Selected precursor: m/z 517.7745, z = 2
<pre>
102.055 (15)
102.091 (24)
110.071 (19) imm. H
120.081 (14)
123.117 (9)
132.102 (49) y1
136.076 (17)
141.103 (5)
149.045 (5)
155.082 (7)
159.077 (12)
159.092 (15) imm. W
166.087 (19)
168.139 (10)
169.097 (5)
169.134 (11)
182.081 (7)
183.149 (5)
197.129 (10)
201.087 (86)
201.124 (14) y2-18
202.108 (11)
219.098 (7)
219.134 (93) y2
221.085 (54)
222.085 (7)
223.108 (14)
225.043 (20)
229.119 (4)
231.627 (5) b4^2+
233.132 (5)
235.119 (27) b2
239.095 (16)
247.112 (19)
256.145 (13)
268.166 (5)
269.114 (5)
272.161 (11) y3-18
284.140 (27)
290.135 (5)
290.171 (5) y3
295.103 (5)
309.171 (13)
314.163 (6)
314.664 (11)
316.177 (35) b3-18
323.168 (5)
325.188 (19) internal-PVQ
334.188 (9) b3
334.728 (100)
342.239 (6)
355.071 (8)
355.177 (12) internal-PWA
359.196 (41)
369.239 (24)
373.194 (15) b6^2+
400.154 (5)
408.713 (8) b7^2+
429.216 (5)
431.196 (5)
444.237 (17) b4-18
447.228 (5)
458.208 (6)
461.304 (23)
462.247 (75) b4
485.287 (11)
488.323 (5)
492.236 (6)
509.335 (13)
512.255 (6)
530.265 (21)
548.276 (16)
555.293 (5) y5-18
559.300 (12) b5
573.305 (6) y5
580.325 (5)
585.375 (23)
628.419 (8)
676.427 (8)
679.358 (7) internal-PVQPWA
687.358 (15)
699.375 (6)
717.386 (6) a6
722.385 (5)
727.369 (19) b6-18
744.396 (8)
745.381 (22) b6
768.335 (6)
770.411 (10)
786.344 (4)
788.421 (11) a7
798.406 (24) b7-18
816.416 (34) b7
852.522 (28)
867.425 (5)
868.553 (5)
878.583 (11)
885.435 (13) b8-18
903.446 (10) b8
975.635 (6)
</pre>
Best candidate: HPVQPWASL
Estimated probability: 0.99
Molecular formula: C49H71N13O12; Calculated monoisotopic mass: 1033.5345 Da; Precursor error: -0.1 ppm; Intensity explained: 38%; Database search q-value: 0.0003; Protein: PH and SEC7 domain-containing protein 4 (PSD4, Q8NDX1); Organism: Homo sapiens

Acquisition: Sample origin: Homo sapiens. Sample details: clinical group: metastatic ovarian cancer; extract: HLA class I immunopeptidome. Prep note: protease digestion skipped. How were the spectra acquired? On Orbitrap Eclipse, using HCD.